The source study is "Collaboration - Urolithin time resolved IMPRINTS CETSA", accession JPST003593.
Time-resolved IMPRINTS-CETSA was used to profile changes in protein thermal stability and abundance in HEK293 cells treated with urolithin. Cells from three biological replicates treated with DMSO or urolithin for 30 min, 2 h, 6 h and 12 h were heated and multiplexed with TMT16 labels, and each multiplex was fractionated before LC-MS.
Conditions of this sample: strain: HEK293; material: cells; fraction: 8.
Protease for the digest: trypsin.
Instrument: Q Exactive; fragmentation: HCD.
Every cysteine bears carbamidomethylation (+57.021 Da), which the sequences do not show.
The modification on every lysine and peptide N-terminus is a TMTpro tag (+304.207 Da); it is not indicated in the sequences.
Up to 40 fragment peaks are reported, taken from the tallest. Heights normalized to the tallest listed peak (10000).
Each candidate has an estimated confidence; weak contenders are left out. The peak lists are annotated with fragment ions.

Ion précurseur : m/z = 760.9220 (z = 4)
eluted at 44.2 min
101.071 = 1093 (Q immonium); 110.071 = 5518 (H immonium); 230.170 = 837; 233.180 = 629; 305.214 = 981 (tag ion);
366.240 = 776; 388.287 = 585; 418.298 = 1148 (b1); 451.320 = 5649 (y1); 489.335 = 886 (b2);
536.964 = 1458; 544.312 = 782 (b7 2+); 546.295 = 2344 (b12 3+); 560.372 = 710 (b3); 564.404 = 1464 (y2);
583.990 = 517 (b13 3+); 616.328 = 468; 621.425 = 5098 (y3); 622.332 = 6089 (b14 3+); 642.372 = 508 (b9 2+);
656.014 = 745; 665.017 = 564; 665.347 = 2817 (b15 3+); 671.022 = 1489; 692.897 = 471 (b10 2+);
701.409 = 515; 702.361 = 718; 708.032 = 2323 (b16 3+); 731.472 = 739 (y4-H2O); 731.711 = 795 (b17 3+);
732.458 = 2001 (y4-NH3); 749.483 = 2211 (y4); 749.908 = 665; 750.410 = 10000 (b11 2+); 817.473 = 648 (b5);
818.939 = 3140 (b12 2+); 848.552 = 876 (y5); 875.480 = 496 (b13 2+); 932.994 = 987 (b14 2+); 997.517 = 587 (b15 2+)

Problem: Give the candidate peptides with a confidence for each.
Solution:
* LAAQENRPVTDHLDEQAVQGLK (prob. 99%)

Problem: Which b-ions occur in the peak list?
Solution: b1, b2, b3, b5, b7, b9, b10, b11, b12, b13, b14, b15, b16 and b17.